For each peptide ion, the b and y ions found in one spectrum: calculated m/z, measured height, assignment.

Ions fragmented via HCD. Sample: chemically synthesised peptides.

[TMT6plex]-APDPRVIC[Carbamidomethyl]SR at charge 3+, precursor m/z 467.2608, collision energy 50
m=175.119 h=6201 (y1)
m=262.151 h=1801 (y2)
m=301.207 h=10000 (b1)
m=395.721 h=400 (y6(2+))
m=398.260 h=1100 (b2)
m=422.182 h=1899 (y3)
m=444.248 h=1400 (y7(2+))
m=513.287 h=6099 (b3)
m=535.266 h=2500 (y4)
m=634.334 h=4099 (y5)

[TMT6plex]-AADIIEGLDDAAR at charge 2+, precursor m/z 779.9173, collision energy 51
m=175.119 h=6201 (y1)
m=246.156 h=700 (y2)
m=301.207 h=2700 (b1)
m=317.193 h=4299 (y3)
m=372.244 h=1300 (b2)
m=432.220 h=1801 (y4)
m=487.271 h=10000 (b3)
m=547.247 h=100 (y5)
m=600.355 h=2300 (b4)
m=713.440 h=500 (b5)
m=717.353 h=300 (y7)
m=842.482 h=100 (b6)
m=899.504 h=100 (b7)

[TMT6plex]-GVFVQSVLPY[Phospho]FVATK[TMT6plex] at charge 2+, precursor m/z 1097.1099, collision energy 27
m=287.192 h=300 (b1)
m=376.276 h=2600 (y1)
m=386.260 h=1899 (b2)
m=477.323 h=2500 (y2)
m=533.328 h=1801 (b3)
m=548.361 h=2000 (y3)
m=632.397 h=3201 (b4)
m=647.429 h=400 (y4)
m=760.456 h=2800 (b5)
m=794.497 h=300 (y5)
m=847.488 h=1600 (b6)
m=946.556 h=6699 (b7)
m=1037.527 h=300 (y6)
m=1059.640 h=10000 (b8)
m=1134.580 h=8301 (y7)
m=1247.664 h=5298 (y8)
m=1346.732 h=600 (y9)
m=1399.722 h=200 (b10)
m=1433.764 h=1200 (y10)
m=1645.859 h=400 (b12)
m=1660.891 h=300 (y12)
m=1716.896 h=400 (b13)
m=1807.960 h=300 (y13)

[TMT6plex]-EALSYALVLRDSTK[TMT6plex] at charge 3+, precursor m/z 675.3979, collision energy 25
m=359.213 h=4199 (b1)
m=376.276 h=4099 (y1)
m=430.250 h=2700 (b2)
m=477.323 h=2200 (y2)
m=543.334 h=2200 (b3)
m=564.355 h=6299 (y3)
m=673.406 h=3101 (b10(2+))
m=679.382 h=5400 (y4)
m=730.919 h=8799 (b11(2+))
m=741.430 h=2900 (y11(2+))
m=793.429 h=1801 (b5)
m=797.972 h=2600 (y12(2+))
m=833.490 h=10000 (y13(2+))
m=864.466 h=2900 (b6)
m=977.551 h=3401 (b7)
m=1076.619 h=2000 (b8)

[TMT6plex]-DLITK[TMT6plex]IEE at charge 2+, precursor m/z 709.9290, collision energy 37
m=345.197 h=9800 (b1)
m=458.281 h=7998 (b2)
m=515.339 h=8599 (b5(2+))
m=571.365 h=8501 (b3)
m=571.881 h=6299 (b6(2+))
m=636.402 h=10000 (b7(2+))
m=672.413 h=3701 (b4)
m=747.445 h=2900 (y4)
m=848.493 h=7598 (y5)
m=961.577 h=3899 (y6)
m=1074.661 h=4900 (y7)

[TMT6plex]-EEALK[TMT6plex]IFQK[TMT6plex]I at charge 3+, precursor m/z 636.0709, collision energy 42
m=132.102 h=1300 (y1)
m=359.213 h=6699 (b1)
m=488.255 h=6401 (b2)
m=489.360 h=5698 (y2)
m=515.321 h=10000 (b5(2+))
m=559.292 h=8398 (b3)
m=571.863 h=4700 (b6(2+))
m=617.418 h=4500 (y3)
m=617.918 h=2000 (y6(2+))
m=645.397 h=3101 (b7(2+))
m=672.377 h=5200 (b4)
m=709.426 h=4700 (b8(2+))
m=709.979 h=3201 (y8(2+))
m=764.487 h=9399 (y4)
m=774.500 h=3601 (y9(2+))
m=877.571 h=5698 (y5)
m=1029.635 h=1600 (b5)

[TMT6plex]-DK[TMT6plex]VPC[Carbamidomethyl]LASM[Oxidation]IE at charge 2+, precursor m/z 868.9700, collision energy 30
m=148.060 h=400 (y1)
m=261.145 h=1500 (y2)
m=345.197 h=2400 (b1)
m=408.180 h=1000 (y3)
m=495.212 h=500 (y4)
m=529.807 h=3301 (b5(2+))
m=566.249 h=200 (y5)
m=586.349 h=5098 (b6(2+))
m=621.868 h=7798 (b7(2+))
m=665.384 h=10000 (b8(2+))
m=679.333 h=200 (y6)
m=702.455 h=2000 (b2)
m=738.901 h=7402 (b9(2+))
m=795.443 h=3000 (b10(2+))
m=801.523 h=4700 (b3)
m=936.417 h=800 (y8)
m=1058.607 h=400 (b5)
m=1171.691 h=800 (b6)
m=1242.728 h=1200 (b7)
m=1329.760 h=600 (b8)
m=1392.743 h=100 (y10)
m=1476.796 h=100 (b9)

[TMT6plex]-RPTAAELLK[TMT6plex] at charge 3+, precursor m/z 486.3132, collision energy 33
m=193.639 h=400 (b1(2+))
m=245.184 h=500 (y2(2+))
m=292.690 h=200 (b3(2+))
m=301.726 h=200 (y3(2+))
m=328.208 h=900 (b4(2+))
m=363.727 h=1000 (b5(2+))
m=376.276 h=8198 (y1)
m=386.271 h=800 (b1)
m=428.248 h=10000 (b6(2+))
m=484.790 h=4800 (b7(2+))
m=489.360 h=9902 (y2)
m=536.334 h=100 (y8(2+))
m=541.332 h=2300 (b8(2+))
m=602.444 h=4500 (y3)
m=655.409 h=100 (b4)
m=726.446 h=800 (b5)
m=731.486 h=1700 (y4)
m=802.524 h=900 (y5)
m=855.489 h=2700 (b6)
m=873.561 h=400 (y6)
m=968.573 h=1500 (b7)
m=1071.661 h=400 (y8)
m=1081.657 h=800 (b8)

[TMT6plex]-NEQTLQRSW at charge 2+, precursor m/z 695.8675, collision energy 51
m=205.097 h=2100 (y1)
m=292.129 h=1100 (y2)
m=344.213 h=6602 (b1)
m=448.230 h=700 (y3)
m=473.256 h=10000 (b2)
m=576.289 h=500 (y4)
m=601.314 h=10000 (b3)
m=689.373 h=400 (y5)
m=702.362 h=3899 (b4)
m=790.421 h=200 (y6)
m=815.446 h=600 (b5)
m=918.479 h=300 (y7)
m=943.505 h=300 (b6)
m=1047.522 h=300 (y8)

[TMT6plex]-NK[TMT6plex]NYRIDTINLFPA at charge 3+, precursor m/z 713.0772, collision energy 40
m=187.108 h=10000 (y2)
m=334.176 h=300 (y3)
m=344.213 h=200 (b1)
m=408.261 h=100 (b3(2+))
m=489.792 h=100 (b4(2+))
m=567.843 h=600 (b5(2+))
m=624.385 h=200 (b6(2+))
m=674.387 h=300 (y6)
m=681.898 h=3301 (b7(2+))
m=732.422 h=1100 (b8(2+))
m=788.964 h=900 (b9(2+))
m=845.986 h=6299 (b10(2+))
m=902.528 h=400 (b11(2+))

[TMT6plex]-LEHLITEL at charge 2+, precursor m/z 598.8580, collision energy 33
m=132.102 h=100 (y1)
m=261.145 h=400 (y2)
m=343.254 h=200 (b1)
m=361.724 h=10000 (b4(2+))
m=362.192 h=600 (y3)
m=418.266 h=3101 (b5(2+))
m=468.789 h=2300 (b6(2+))
m=472.297 h=1200 (b2)
m=475.276 h=200 (y4)
m=533.311 h=2300 (b7(2+))
m=609.356 h=6201 (b3)
m=722.440 h=3701 (b4)
m=835.524 h=1899 (b5)
m=936.572 h=200 (b6)